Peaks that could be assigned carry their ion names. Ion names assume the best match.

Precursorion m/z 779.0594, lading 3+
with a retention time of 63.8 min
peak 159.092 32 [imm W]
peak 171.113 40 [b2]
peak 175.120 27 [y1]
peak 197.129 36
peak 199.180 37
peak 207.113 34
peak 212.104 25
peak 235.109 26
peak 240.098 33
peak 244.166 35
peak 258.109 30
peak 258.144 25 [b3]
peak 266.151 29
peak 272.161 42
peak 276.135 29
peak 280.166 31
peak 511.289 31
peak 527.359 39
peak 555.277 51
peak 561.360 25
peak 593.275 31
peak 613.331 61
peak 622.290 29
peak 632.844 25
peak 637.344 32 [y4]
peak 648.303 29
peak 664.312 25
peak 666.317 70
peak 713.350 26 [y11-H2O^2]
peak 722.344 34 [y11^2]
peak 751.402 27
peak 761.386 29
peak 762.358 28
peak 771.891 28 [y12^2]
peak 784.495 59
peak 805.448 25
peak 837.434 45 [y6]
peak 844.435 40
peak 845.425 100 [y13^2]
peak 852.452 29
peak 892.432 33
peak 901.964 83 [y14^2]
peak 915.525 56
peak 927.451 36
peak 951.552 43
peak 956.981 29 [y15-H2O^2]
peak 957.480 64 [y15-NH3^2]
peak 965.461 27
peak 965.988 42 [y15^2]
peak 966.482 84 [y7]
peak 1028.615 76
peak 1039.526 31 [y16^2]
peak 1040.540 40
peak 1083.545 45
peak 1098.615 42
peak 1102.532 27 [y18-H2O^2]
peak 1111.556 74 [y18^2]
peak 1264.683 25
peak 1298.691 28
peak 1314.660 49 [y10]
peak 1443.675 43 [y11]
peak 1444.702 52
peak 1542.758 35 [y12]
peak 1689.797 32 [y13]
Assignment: IGSFQLFVEGYKEAEYWLR - 0.90
Calculated mass: 2334.1685 Da; Explained intensity: 39%; Cleavages seen: 13 of 18; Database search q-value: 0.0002; Species: Homo sapiens; Observed mass: 2334.156 Da; Order not shown by the fragments: G10-K12, A14-E15, Y16-L18

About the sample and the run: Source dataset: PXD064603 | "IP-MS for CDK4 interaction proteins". Taxon: Homo sapiens. The sample: strain: HEK-293T; material: cells; genotype: Flag empty vector; treatment: anti-Flag immunoprecipitation; time: 48 h after transfection; extract: Flag M2-agarose pull-down, SDS-PAGE. Protein digestion was performed with trypsin. Peptides were fragmented with HCD and the spectra were recorded on Orbitrap Fusion Lumos.